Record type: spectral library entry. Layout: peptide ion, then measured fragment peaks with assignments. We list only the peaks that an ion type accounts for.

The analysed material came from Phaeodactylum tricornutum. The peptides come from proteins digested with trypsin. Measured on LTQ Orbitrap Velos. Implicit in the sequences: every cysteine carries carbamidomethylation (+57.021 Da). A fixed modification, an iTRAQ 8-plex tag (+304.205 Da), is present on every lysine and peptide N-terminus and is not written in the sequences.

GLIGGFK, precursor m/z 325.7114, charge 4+
[
[143.117,20] = internal-IG-CO
[171.113,48] = internal-IG
[177.102,194] = internal-GF-CO
[205.097,42] = internal-GF
[226.162,32] = y1 2+
[228.135,25] = internal-IGG
[262.119,40] = internal-GGF
[299.695,328] = y2 2+
[305.209,68] = whole tag
[328.206,16] = y3 2+
[356.714,13] = y4 2+
[362.231,778] = b1
[447.320,301] = a2
[451.316,999] = y1
[475.315,907] = b2
[588.398,30] = b3
[598.384,83] = y2
[655.405,36] = y3
[702.447,12] = b5
[712.426,109] = y4
]
Assignment confidence: 99%

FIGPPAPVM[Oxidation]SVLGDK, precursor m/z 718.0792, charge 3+
[
[159.112,28] = internal-SV-CO
[169.133,99] = internal-PV-CO
[187.108,23] = internal-SV
[197.128,104] = internal-PV
[207.080,22] = internal-M[Oxidation]S-CO
[217.064,78] = internal-M[Oxidation]S-H2O
[235.075,80] = internal-M[Oxidation]S
[266.150,28] = internal-PPA
[305.210,95] = whole tag
[323.171,24] = internal-GPPA
[344.164,289] = internal-PVM[Oxidation]
[424.284,35] = a1
[431.195,83] = internal-PVM[Oxidation]S
[451.315,258] = y1
[452.278,236] = b1
[462.270,24] = internal-PPAPV
[512.253,53] = internal-PAPVM[Oxidation]
[537.368,24] = a2
[565.362,224] = b2
[566.341,102] = y2
[622.383,349] = b3
[623.363,593] = y3
[633.355,32] = y9 2+
[736.447,596] = y4
[835.516,62] = y5
[859.530,142] = a6
[887.526,999] = b6
[922.550,156] = y6
[1005.590,45] = y7-CH4SO
[1055.652,38] = a8
[1069.581,54] = y7
[1083.646,194] = b8
[1265.708,23] = y9
[1299.695,26] = b10-H2O
[1300.705,26] = b10-H2O 13C
]
Assignment confidence: 99%

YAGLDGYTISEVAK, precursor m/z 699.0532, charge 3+
[
[102.055,97] = E immonium
[136.075,579] = Y immonium
[201.123,87] = internal-IS
[217.081,213] = internal-SE
[305.209,178] = whole tag
[451.313,906] = y1
[468.272,337] = b1
[522.351,999] = y2
[539.308,178] = b2
[596.329,299] = b3
[621.419,361] = y3
[681.418,109] = a4
[709.413,498] = b4
[750.465,108] = y4
[824.445,192] = b5
[837.490,415] = y5
[881.461,497] = b6
[1044.523,309] = b7
[1127.565,414] = b8-H2O
[1145.574,263] = b8
]
Assignment confidence: 99%

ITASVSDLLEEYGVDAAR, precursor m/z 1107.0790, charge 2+
[
[112.087,74] = R-NH3 immonium
[136.076,60] = Y immonium
[158.092,82] = y1-NH3
[175.119,472] = y1
[229.131,67] = y2-NH3
[246.158,52] = y2
[300.168,38] = y3-NH3
[305.209,202] = whole tag
[316.150,36] = internal-SDL
[317.193,999] = y3
[390.299,127] = a1
[415.194,62] = y4-NH3
[418.293,567] = b1
[432.218,60] = y4
[435.185,43] = internal-YGVD
[501.329,117] = b2-H2O
[519.342,126] = b2
[572.365,35] = b3-H2O
[588.307,104] = y6
[590.376,131] = b3
[659.397,97] = b4-H2O
[677.410,145] = b4
[751.371,296] = y7
[776.482,37] = b5
[862.395,31] = y8-H2O
[880.413,179] = y8
[978.537,174] = b7
[1009.459,131] = y9
[1091.622,74] = b8
[1122.539,87] = y10
[1235.626,525] = y11
[1350.656,90] = y12
[1437.685,233] = y13
[1536.743,65] = y14
[1623.770,114] = y15
[1694.808,131] = y16
[1795.870,270] = y17
]
Assignment confidence: 99%